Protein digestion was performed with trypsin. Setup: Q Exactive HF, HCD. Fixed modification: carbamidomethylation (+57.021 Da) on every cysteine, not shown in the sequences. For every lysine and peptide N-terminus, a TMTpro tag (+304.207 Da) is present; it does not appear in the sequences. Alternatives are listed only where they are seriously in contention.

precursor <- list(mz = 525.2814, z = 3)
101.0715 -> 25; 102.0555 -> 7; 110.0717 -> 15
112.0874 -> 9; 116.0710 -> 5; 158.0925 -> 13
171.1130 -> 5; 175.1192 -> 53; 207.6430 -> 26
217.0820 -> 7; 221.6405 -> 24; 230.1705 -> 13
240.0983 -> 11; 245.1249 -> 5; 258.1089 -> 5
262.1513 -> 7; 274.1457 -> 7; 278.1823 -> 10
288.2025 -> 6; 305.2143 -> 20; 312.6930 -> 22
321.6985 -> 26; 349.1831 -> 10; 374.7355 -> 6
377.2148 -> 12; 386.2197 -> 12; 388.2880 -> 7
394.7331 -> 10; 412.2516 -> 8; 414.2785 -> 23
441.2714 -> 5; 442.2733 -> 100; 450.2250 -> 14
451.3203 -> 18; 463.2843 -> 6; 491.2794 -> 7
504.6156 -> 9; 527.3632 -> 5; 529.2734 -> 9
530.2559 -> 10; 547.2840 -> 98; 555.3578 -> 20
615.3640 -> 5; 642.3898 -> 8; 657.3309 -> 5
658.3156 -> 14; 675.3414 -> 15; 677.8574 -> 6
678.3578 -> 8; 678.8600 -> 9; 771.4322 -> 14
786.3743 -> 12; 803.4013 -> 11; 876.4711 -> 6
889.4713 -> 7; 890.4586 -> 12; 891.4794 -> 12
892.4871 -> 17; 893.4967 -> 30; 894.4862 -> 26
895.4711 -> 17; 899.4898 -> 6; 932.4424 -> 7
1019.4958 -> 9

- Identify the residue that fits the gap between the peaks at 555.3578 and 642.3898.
  Gap: 87.0320 | Match: serine (S) | Residue mass: 87.0320

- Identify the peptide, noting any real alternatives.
  - HLSEQQPTSSR	99%

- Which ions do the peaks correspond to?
  y(1) (175.1192), y(2) (262.1513), y(3) (349.1831), y(5) (547.2840), y(5)++ (274.1457), y(6) (675.3414), y(7) (803.4013), y(8) (932.4424), b(1) (442.2733), b(1)++ (221.6405), b(2) (555.3578), b(2)++ (278.1823), b(3) (642.3898), b(3)++ (321.6985), b(4) (771.4322), b(4)++ (386.2197), b(5) (899.4898), y(1)-NH3 (158.0925), y(2)-NH3 (245.1249), y(5)-H2O (529.2734), y(5)-NH3 (530.2559), y(6)-H2O (657.3309), y(6)-NH3 (658.3156), y(7)-NH3 (786.3743), b(3)-H2O++ (312.6930), b(4)-H2O++ (377.2148), a(1) (414.2785), a(2) (527.3632), int(SE) (217.0820), int(EQ-H2O) (240.0983), int(EQ) (258.1089), imm Q (101.0715), imm E (102.0555), imm H (110.0717), imm R-NH3 (112.0874), tag ion (305.2143)

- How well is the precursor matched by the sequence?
  The m/z should be 525.2800 in theory, so the error is +2.7 ppm.

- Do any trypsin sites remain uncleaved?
  Zero missed sites.

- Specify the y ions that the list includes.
  y1, y2, y3, y5, y6, y7 and y8.